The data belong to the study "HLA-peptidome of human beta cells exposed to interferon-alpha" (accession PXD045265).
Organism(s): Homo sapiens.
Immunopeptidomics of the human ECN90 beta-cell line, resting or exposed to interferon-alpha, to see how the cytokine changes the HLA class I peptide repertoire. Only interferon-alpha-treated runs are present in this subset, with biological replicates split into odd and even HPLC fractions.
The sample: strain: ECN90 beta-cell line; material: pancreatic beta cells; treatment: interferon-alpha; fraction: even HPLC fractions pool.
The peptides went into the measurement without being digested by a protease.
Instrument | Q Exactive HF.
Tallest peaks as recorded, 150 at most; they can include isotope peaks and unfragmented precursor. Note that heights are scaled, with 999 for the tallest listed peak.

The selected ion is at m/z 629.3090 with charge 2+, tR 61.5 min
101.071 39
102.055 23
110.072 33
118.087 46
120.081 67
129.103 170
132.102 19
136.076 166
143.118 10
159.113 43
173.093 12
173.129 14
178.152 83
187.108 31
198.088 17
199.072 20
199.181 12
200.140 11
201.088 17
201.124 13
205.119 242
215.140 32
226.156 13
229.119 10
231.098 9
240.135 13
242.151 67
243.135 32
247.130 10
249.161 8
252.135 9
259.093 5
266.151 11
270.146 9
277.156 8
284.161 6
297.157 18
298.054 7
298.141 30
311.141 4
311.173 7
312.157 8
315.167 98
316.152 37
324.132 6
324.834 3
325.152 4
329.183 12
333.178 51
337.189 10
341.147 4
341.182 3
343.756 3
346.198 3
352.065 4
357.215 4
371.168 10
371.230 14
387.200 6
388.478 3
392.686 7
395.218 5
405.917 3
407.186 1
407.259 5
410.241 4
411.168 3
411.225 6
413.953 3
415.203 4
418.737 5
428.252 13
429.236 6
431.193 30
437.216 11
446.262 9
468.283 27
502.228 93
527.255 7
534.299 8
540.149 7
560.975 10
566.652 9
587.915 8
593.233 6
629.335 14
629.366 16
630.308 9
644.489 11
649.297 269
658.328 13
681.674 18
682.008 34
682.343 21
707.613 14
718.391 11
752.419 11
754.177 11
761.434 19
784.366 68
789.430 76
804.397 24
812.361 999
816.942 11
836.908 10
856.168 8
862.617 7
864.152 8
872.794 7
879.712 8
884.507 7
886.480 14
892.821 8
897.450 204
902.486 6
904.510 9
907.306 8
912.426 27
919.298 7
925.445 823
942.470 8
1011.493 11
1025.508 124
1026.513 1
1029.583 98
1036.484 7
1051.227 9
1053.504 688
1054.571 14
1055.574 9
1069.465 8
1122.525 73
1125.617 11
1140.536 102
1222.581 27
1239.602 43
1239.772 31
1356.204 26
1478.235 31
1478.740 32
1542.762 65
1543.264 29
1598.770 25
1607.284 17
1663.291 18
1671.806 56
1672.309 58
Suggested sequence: RETDFYLQSV
Probability correct: 99%
Next best: none in contention
Formula: C56H84N14O19
Explained intensity: 69%
Backbone bonds with an ion: 7 of 9
From protein: Activator of basal transcription 1 (ABT1, Q9ULW3)
Taxon: Homo sapiens
Measured neutral mass: 1256.603 Da
Annotation:
- 812.36: b6
- 925.45: b7
- 1053.50: b8
- 649.30: b5
- 205.12: y2
- 897.45: a7
- 136.08: immonium Y
- 1025.51: a8
- 1140.54: b9
- 315.17: y3-H2O
- 502.23: b4
- 1122.53: b9-H2O
- 784.37: a6
- 242.15: int LQ
- 120.08: immonium F
- 333.18: y3
- 118.09: y1
- 101.07: immonium Q
- 316.15: y3-NH3
- 187.11: y2-H2O
- 102.06: immonium E
- 428.25: y4-H2O
- 329.18: int LQS
- 231.10: int ET
- 446.26: y4
- 277.16: int YL
- 249.16: int YL-CO
- 1036.48: b8-NH3
- 311.17: int LQS-H2O
- 527.26: b8^2
- 429.24: y4-NH3
- 387.20: b3
- 325.15: b5^2
- 311.14: int FY
- 1026.51: a8 M+1